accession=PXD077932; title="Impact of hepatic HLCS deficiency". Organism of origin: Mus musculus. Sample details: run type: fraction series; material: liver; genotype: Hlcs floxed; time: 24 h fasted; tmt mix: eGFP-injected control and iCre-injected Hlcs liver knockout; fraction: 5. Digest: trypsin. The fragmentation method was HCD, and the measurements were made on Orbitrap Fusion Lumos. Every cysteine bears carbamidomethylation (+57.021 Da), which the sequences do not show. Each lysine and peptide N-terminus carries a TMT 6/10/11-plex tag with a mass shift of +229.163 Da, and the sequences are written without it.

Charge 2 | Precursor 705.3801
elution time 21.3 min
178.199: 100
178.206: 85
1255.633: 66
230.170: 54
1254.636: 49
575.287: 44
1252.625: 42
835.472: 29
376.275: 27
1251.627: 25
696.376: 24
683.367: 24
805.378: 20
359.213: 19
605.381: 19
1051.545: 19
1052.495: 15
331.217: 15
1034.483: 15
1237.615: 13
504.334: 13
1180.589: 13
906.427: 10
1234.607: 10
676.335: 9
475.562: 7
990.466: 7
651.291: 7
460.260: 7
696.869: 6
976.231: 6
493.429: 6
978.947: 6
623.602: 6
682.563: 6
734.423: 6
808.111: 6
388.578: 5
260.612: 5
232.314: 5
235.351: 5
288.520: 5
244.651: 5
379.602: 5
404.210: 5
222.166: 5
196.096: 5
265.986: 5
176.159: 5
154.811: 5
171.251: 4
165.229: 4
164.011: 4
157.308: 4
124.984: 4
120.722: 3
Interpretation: ETDTETQK [secure]
Modifications: only the fixed ones
Molecular formula: C53[13C]8H102N12[15N]2O23
Precursor mass error: +0.4 ppm
Share of listed intensity explained: 36%
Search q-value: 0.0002
Species: Mus musculus
Neutral mass: 1408.746 Da
Peak labels:
230.170: intact tag
331.217: a1
359.213: b1
376.275: y1
460.260: b2
504.334: y2
575.287: b3
605.381: y3
676.335: b4
696.376: precursor-H2O 2+
696.869: precursor-NH3 2+
734.423: y4
805.378: b5
835.472: y5
906.427: b6
1034.483: b7
1051.545: y7